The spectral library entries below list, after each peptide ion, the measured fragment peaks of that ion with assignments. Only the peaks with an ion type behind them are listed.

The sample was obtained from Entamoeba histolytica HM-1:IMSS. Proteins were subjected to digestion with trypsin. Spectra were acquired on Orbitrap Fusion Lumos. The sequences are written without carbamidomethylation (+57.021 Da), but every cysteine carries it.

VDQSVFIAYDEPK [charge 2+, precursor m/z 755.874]
982.487; 999 <y8>
244.166; 584 <y2>
722.334; 534 <y6>
835.419; 399 <y7>
412.183; 374 <b4-H2O>
1168.587; 279 <y10>
651.297; 277 <y5>
355.198; 276 <y3-H2O>
1081.555; 248 <y9>
187.108; 202 <a2>
343.162; 199 <b3>
215.103; 191 <b2>
488.236; 161 <y4>
373.208; 128 <y3>
430.193; 120 <b4>
226.155; 91 <y2-H2O>
334.176; 83 <internal-SVF>
350.134; 82 <internal-AYD>
P(correct): 0.99